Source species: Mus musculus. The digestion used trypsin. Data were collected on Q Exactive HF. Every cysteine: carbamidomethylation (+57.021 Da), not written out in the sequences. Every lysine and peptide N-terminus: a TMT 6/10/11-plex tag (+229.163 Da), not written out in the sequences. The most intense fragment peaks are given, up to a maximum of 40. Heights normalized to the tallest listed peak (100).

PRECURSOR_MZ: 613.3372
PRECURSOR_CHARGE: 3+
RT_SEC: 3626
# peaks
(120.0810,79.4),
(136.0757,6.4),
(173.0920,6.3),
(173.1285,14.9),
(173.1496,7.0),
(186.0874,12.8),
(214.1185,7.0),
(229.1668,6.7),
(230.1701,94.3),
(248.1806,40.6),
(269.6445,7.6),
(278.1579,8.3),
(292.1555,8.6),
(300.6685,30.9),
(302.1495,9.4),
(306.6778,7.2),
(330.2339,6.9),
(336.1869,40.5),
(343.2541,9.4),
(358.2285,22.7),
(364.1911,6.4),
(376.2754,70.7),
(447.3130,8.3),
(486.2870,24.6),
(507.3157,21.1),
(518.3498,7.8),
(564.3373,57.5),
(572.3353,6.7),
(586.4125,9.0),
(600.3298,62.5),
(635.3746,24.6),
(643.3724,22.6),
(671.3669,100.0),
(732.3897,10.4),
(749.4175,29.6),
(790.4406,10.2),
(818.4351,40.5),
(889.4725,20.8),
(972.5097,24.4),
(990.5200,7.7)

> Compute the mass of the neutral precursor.
1836.990 Da = 3 × (m/z − 1.00728).

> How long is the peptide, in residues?
13 residues.

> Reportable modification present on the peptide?
No, nothing to report.

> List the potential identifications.
QQNAFATVNAGMK
How sure: 99%

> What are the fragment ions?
[(120.08, "imm F"), (173.09, "AT internal"), (186.09, "NA internal"), (214.12, "VN internal"), (230.17, "intact tag"), (330.23, "a1+"), (358.23, "b1+"), (376.28, "y1+"), (486.29, "b2+"), (507.32, "y2+"), (564.34, "y3+"), (572.34, "a3+"), (600.33, "b3+"), (635.37, "y4+"), (643.37, "a4+"), (671.37, "b4+"), (732.39, "y5-NH3+"), (749.42, "y5+"), (790.44, "a5+"), (818.44, "b5+"), (889.47, "b6+"), (972.51, "b7-H2O+"), (990.52, "b7+")]

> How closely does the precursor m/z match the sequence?
The expected m/z is 613.3380, making the error -1.3 ppm.

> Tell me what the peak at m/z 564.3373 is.
At m/z 564.3373: y3+, corresponding to the last 3 residues (GMK), charge 1+.

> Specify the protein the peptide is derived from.
Aldehyde oxidase 3 (Aox3, G3X982), residues 434 to 446.